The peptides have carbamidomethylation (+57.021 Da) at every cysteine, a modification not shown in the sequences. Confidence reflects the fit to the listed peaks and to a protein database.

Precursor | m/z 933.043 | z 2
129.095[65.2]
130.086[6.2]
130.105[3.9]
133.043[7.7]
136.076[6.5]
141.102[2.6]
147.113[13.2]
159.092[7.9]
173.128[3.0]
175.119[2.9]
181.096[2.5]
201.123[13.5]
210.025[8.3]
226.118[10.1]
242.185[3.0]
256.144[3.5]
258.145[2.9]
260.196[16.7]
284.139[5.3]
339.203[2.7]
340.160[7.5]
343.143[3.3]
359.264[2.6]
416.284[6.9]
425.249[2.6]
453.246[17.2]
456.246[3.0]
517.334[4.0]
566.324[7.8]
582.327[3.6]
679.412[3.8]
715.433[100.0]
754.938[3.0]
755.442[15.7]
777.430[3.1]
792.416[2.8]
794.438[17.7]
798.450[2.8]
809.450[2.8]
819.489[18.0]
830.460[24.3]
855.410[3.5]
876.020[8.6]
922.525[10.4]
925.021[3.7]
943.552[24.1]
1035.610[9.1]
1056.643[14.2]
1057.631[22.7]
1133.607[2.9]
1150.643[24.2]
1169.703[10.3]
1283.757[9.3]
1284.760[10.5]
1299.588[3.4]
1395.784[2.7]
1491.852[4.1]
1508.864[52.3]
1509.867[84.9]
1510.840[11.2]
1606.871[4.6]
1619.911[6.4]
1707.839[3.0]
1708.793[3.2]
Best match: DIKPQNLLLDPTTGVLK [0.99]
Modified residues: none; Theoretical neutral mass: 1864.0670 Da; Bonds covered: 12 of 16; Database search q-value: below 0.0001; Protein: Protein kinase domain-containing protein (SMACR_04408, A0A8S8ZN98); Position in protein: 160-176; Protein's organism: Sordaria macrospora; Measured neutral mass: 1864.071 Da; Residues the ladder does not order: D1-K3, P4-Q5, P11-T12
Fragment ions:
  130.086 y1-NH3+
  147.113 y1+
  201.123 a2+
  226.118 int PQ
  242.185 y2-H2O+
  258.145 int TGV
  260.196 y2+
  339.203 b3-H2O+
  340.160 int PQN
  359.264 y3+
  416.284 y4+
  453.246 int PQNL
  456.246 int PTTGV
  517.334 y5+
  582.327 b5+
  679.412 int PQNLLL
  715.433 y7+
  754.938 y14++
  792.416 b7-NH3+
  794.438 b15-H2O++
  809.450 b7+
  830.460 y8+
  922.525 b8+
  943.552 y9+
  1035.610 b9+
  1056.643 y10+
  1133.607 b10-NH3+
  1150.643 b10+
  1169.703 y11+
  1283.757 y12+
  1284.760 y12+ isotope
  1491.852 y14-NH3+
  1508.864 y14+
  1509.867 y14+ isotope
  1619.911 y15-NH3+

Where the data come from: Derived from Sordaria macrospora. Sample details: strain: R19027 (wild type); genotype: wild type; genome: PRJNA391581; material: mycelium; time: 7 days; medium: BMM liquid medium; method: trypsin digestion, pH 8. The proteins underwent trypsin digestion.